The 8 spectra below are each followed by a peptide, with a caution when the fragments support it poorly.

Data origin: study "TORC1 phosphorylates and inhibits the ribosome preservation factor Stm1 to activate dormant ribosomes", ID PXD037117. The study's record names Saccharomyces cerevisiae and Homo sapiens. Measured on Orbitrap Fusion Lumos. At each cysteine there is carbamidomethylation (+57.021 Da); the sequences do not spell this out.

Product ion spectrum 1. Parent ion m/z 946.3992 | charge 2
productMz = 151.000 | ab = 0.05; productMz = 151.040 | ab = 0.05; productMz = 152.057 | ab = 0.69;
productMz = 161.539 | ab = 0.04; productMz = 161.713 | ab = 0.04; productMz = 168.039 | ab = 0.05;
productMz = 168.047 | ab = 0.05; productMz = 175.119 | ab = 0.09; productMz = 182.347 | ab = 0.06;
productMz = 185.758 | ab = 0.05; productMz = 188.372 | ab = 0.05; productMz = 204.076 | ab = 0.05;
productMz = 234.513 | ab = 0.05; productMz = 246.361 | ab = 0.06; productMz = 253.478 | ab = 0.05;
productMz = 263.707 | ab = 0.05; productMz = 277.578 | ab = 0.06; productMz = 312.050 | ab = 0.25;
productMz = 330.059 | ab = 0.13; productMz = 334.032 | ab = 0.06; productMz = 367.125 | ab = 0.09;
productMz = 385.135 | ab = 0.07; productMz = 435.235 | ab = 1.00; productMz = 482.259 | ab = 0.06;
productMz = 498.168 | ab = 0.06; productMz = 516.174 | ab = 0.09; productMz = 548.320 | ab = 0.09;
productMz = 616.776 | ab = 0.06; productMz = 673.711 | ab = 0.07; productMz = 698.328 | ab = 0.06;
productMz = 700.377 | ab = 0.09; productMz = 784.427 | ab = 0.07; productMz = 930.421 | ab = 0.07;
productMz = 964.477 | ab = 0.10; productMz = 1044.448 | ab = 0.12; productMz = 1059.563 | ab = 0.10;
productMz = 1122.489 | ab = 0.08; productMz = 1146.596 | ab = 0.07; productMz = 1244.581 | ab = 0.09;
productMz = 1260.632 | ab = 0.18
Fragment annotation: 175.12 (y1), 385.14 (b4-H2O), 435.24 (y3), 516.17 (b5-H2O), 548.32 (y4), 930.42 (y7), 1044.45 (y8), 1059.56 (y9-H3PO4), 1146.60 (y10-H3PO4), 1244.58 (y10), 1260.63 (y11-H3PO4)
Match: EGESMNSLNNTS(ph)IPYR
Estimated probability: 0.65
Not ruled out: EGESMNSLNNT(ph)SIPYR (0.30)

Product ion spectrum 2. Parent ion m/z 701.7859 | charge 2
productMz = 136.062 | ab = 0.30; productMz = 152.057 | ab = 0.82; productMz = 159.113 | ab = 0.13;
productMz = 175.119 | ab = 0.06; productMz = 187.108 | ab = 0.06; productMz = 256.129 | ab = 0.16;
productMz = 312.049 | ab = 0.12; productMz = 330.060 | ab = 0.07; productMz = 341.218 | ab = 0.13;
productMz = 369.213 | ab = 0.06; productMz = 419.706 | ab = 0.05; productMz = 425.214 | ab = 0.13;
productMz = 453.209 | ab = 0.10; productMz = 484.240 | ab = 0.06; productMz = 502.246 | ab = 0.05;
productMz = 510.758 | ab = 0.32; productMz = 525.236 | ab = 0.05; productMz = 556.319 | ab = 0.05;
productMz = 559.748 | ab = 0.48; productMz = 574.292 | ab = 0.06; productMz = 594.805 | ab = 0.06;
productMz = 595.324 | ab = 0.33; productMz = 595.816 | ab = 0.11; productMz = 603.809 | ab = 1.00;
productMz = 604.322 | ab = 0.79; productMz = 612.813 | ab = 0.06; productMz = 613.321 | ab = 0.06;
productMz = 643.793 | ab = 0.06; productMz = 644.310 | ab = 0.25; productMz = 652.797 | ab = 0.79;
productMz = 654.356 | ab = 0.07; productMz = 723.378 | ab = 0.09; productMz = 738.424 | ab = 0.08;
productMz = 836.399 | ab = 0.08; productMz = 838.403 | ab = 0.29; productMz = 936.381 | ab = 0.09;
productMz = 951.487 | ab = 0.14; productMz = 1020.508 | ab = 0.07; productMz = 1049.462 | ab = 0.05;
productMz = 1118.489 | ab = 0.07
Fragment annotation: 159.11 (a2), 175.12 (y1), 187.11 (b2), 256.13 (b3-H3PO4), 369.21 (b4-H3PO4), 419.71 (y7-H3PO4^2), 425.21 (y3), 484.24 (b5-H3PO4), 525.24 (y8^2), 559.75 (y9-H3PO4^2), 652.80 (p-H3PO4^2), 654.36 (y5), 723.38 (y6-H3PO4), 838.40 (y7-H3PO4), 936.38 (y7), 951.49 (y8-H3PO4), 1049.46 (y8), 1118.49 (y9-H3PO4)
Match: SVS(ph)IDS(ph)TKYSR
Estimated probability: 0.95
Not ruled out: none close

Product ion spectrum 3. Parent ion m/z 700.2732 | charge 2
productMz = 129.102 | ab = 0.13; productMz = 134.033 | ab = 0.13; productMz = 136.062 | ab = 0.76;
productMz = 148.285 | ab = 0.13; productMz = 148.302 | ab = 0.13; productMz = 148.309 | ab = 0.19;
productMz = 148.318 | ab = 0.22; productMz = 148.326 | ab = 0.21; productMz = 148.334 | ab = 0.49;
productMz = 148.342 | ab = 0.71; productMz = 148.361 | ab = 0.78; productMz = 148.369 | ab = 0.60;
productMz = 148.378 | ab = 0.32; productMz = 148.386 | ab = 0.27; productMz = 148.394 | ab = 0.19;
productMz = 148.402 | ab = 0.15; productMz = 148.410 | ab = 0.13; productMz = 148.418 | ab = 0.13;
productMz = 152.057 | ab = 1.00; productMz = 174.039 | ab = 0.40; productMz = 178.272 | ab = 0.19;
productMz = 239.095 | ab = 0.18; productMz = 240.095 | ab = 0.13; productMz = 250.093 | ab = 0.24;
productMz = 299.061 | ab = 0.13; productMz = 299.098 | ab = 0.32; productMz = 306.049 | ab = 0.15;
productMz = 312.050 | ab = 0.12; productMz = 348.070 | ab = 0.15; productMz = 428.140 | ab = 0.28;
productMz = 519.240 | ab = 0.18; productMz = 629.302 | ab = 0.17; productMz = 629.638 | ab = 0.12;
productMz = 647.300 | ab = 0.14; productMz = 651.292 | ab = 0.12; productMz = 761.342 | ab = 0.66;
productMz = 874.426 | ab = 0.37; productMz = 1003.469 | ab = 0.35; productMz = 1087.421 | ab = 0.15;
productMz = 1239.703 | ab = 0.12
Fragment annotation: 129.10 (y1-H2O), 299.10 (b3-H3PO4), 428.14 (b4-H3PO4), 519.24 (y4), 647.30 (y5), 761.34 (y6), 874.43 (y7), 1003.47 (y8)
Match: S(ph)NDEINQNEEK
Estimated probability: 0.99
Not ruled out: none close

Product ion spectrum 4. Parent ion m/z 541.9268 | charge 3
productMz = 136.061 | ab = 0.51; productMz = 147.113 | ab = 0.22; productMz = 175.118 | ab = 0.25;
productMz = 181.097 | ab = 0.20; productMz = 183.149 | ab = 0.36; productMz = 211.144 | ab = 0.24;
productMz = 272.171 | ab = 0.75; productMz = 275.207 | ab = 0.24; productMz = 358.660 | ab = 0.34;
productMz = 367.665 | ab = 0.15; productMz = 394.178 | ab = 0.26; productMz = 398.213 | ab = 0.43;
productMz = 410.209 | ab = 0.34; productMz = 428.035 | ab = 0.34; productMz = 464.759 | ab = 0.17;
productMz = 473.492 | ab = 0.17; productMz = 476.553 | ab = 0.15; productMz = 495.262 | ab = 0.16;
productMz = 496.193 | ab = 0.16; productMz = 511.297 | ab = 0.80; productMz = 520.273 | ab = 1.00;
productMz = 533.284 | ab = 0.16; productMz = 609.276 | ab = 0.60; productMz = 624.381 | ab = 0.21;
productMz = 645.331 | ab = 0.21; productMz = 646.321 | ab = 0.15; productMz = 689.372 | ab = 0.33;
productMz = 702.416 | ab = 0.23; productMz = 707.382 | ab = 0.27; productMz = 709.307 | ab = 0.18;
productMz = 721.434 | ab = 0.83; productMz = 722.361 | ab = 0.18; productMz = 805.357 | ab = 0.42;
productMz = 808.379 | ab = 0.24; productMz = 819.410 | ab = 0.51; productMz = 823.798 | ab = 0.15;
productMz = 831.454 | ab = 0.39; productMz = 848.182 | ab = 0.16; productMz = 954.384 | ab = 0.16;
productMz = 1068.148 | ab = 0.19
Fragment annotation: 175.12 (y1), 183.15 (internal-PI-CO), 211.14 (internal-PI), 272.17 (y2), 358.66 (b6-H2O^2), 367.67 (b6^2), 394.18 (b7-H2O^2), 398.21 (y4-H3PO4), 410.21 (y7^2), 496.19 (y4), 511.30 (y5-H3PO4), 609.28 (y5), 624.38 (y6-H3PO4), 707.38 (b7-H3PO4), 721.43 (y7-H3PO4), 722.36 (y6), 805.36 (b7), 819.41 (y7)
Match: KLSS(ph)HTAPIIGS(ph)PR
Estimated probability: 0.55
Not ruled out: KLS(ph)SHTAPIIGS(ph)PR (0.40)

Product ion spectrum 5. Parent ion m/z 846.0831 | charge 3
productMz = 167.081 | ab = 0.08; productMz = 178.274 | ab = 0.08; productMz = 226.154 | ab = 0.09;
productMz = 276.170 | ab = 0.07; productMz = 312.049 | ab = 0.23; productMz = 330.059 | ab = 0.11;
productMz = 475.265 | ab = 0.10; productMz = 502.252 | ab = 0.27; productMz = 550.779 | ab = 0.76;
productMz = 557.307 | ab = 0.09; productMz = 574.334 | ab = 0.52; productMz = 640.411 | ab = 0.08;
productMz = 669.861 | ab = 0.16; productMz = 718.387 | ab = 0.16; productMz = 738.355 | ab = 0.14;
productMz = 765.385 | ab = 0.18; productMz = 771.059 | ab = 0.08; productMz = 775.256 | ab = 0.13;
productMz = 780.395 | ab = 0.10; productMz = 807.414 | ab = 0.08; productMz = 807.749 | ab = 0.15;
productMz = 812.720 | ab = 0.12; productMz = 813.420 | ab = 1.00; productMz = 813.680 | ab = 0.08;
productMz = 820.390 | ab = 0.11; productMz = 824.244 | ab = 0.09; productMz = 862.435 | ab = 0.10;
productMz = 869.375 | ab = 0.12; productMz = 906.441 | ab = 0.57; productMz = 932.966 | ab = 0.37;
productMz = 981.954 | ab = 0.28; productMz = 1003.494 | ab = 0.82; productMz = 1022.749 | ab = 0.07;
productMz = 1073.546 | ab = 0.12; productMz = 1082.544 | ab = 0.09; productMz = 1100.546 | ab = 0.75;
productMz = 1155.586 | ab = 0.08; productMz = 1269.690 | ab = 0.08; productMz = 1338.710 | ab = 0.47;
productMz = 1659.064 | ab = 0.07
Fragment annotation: none
Match: not identified

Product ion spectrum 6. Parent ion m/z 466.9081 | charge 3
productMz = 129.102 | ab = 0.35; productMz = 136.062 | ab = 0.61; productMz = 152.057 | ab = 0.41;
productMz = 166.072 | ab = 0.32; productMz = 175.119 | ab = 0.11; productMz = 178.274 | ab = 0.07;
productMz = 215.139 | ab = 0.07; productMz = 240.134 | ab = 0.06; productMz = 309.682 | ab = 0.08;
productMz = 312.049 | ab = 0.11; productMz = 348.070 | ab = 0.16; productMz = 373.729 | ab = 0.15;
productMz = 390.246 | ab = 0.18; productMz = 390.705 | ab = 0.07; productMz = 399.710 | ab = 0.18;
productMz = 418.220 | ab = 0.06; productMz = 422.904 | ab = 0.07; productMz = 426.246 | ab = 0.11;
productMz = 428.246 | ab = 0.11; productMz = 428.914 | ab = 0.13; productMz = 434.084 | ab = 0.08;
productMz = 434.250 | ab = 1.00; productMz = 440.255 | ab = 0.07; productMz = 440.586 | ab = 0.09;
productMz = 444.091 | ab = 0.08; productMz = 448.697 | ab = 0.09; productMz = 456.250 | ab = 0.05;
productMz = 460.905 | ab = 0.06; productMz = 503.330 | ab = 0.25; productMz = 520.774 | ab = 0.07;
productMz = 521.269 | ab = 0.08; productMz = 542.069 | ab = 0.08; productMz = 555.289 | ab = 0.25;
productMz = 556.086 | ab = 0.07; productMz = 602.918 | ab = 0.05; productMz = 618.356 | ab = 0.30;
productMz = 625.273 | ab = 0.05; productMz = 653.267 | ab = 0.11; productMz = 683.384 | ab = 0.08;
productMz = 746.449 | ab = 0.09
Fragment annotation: 175.12 (y1), 309.68 (y5^2), 373.73 (y6^2), 390.25 (y3), 399.71 (b7-H3PO4^2), 426.25 (b4-H3PO4), 434.25 (p-H3PO4^3), 448.70 (b7^2), 456.25 (b8-H3PO4^2), 460.91 (p-H2O^3), 503.33 (y4), 555.29 (b5-H3PO4), 618.36 (y5), 625.27 (a5), 653.27 (b5), 683.38 (b6-H3PO4), 746.45 (y6)
Match: S(ph)RSIEKDLSKR
Estimated probability: 0.70
Not ruled out: SRS(ph)IEKDLSKR (0.30)

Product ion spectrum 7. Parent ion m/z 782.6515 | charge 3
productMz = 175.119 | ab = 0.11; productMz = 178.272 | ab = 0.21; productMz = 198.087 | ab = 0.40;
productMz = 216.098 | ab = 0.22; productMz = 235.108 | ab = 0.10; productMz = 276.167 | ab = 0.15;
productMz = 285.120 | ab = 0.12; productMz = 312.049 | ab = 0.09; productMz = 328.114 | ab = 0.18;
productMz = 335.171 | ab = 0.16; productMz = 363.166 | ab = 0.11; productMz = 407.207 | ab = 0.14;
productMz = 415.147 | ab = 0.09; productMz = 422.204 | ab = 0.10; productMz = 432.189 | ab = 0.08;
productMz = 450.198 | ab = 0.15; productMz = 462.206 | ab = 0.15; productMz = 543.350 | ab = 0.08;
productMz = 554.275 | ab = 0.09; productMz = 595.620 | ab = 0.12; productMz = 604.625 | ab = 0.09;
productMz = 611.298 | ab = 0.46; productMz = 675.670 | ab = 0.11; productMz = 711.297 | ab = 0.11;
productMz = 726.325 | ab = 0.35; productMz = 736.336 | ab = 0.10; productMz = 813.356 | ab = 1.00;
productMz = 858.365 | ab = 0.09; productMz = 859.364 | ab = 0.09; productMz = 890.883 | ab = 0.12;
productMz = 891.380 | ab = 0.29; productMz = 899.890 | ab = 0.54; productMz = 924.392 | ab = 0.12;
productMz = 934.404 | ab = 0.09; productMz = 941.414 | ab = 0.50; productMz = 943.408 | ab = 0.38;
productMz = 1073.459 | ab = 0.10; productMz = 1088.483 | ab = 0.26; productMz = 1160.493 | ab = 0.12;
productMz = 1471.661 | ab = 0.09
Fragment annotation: 175.12 (y1), 198.09 (b3-H2O), 216.10 (b3), 235.11 (internal-FS), 276.17 (y2), 328.11 (internal-PDD), 335.17 (a4), 363.17 (b4), 407.21 (y3), 415.15 (internal-SPDD), 422.20 (a5), 432.19 (b5-H2O), 450.20 (b5), 462.21 (y8-H2O^2), 554.28 (y4), 611.30 (y5), 726.33 (y6), 736.34 (y13-H3PO4^2), 813.36 (y7), 899.89 (y16-H3PO4^2), 924.39 (y8-NH3), 941.41 (y8), 943.41 (y17-H3PO4^2), 1088.48 (y9), 1160.49 (b12-H3PO4), 1471.66 (y13-H3PO4)
Match: GSAFSPDDSVS(ph)QFQSDGFMTR
Estimated probability: 0.50
Not ruled out: GSAFSPDDS(ph)VSQFQSDGFMTR (0.45)

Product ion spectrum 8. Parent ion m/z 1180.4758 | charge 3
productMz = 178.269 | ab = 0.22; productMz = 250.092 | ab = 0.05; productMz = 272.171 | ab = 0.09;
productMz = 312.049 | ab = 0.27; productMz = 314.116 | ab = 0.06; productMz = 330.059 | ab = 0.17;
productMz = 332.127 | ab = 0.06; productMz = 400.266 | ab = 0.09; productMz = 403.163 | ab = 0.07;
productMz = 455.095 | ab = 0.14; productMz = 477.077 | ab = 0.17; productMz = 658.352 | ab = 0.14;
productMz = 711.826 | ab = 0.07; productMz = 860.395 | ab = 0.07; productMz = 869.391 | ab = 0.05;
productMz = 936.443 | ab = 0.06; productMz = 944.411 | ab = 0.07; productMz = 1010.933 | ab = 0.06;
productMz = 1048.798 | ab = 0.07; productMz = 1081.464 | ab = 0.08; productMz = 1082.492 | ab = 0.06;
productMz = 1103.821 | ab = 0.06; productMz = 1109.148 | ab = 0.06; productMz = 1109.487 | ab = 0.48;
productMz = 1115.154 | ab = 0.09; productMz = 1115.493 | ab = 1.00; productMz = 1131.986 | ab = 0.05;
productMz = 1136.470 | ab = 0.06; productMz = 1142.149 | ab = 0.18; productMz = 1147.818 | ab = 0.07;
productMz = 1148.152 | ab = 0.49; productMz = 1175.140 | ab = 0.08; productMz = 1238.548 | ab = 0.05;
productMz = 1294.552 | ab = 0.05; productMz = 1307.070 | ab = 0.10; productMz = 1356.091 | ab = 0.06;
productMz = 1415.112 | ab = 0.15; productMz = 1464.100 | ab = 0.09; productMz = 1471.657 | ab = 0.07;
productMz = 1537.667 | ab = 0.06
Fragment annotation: none
Match: unidentified